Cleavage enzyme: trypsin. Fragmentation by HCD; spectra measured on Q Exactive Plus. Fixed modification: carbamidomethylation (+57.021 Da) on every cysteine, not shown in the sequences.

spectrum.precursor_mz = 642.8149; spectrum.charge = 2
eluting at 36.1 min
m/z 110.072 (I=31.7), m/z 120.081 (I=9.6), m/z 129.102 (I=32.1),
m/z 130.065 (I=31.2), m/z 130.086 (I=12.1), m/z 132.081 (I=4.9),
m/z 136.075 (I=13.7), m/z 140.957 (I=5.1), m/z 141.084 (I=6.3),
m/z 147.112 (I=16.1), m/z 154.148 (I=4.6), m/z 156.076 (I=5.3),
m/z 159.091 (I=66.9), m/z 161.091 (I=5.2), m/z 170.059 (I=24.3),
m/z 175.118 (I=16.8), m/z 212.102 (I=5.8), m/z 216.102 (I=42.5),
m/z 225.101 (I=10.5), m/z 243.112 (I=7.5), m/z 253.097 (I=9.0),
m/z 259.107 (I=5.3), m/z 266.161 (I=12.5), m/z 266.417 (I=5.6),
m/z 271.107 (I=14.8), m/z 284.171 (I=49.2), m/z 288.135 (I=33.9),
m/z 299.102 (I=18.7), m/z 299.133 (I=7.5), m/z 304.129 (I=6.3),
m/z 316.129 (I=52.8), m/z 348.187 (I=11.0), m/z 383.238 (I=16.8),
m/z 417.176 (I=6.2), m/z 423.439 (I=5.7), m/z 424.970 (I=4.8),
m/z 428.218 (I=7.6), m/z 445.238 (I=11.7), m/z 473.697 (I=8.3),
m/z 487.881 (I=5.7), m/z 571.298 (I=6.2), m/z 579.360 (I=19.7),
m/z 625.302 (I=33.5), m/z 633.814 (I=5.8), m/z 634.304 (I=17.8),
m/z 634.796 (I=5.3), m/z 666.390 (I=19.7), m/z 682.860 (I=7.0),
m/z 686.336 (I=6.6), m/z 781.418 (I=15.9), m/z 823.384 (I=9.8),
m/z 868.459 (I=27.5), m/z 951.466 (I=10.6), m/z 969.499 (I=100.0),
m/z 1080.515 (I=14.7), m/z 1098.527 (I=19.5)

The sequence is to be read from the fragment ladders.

The precursor ion at m/z 642.8149 carries charge 2+, so its neutral mass is 1283.615 Da.

Beginning at water plus a proton (19.018), read the y ions from the C-terminus:
y1 147.112: +128.094 = K
y2 284.171: +137.059 = H
y3 383.238: +99.067 = V
y5 579.360: +196.122 = a gap (could be P + V, in either order)
y6 666.390: +87.030 = S
y7 781.418: +115.028 = D
y8 868.459: +87.041 = S
y9 969.499: +101.040 = T
Last y ion to whole peptide (MH+): 315.12 = a gap (could be E + W, in either order)

b-ion series, N-terminus onward, starting at 1.007 (a proton):
b2 316.129: +315.122 = a gap (could be E + W, in either order)
b3 417.176: +101.047 = T

Reading, N- to C-terminus: [gap 315.122]TSDS[gap 196.122]VHK (unresolved stretches are given as masses).

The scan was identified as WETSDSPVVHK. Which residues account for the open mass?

WE accounts for the 315.122 gap (calc. 315.122).
PV accounts for the 196.122 gap (calc. 196.121).
Whole peptide: calculated 1283.615 Da, measured 1283.615.

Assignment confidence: near certain
Matched peaks: 110.072 (H immonium); 129.102 (y1-H2O); 130.086 (y1-NH3); 147.112 (y1); 159.091 (W immonium); 266.161 (y2-H2O); 284.171 (y2); 288.135 (a2); 316.129 (b2); 383.238 (y3); 417.176 (b3); 579.360 (y5); 633.814 (prec-H2O^2); 634.304 (prec-NH3^2); 666.390 (y6); 781.418 (y7); 868.459 (y8); 969.499 (y9)